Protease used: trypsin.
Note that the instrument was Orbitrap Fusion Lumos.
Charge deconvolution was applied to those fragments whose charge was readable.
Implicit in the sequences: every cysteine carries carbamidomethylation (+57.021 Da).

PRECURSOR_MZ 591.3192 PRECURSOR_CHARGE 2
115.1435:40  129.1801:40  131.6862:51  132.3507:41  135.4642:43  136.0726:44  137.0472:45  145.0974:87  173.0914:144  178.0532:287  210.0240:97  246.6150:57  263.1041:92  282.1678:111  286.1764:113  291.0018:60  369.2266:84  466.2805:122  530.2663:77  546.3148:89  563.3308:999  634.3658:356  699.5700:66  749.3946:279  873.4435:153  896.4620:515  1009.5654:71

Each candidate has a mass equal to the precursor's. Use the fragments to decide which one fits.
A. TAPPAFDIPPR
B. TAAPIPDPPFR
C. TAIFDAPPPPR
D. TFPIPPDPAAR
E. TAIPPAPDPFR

C, namely TAIFDAPPPPR.

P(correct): 0.99
Explained peaks: a2+ = 145.0974, b2+ = 173.0914, internal FD = 263.1041, y5++ = 282.1678, b3+ = 286.1764, y3+ = 369.2266, y4+ = 466.2805, b5-H2O+ = 530.2663, y5+ = 563.3308, y6+ = 634.3658, y7+ = 749.3946, y8+ = 896.4620, y9+ = 1009.5654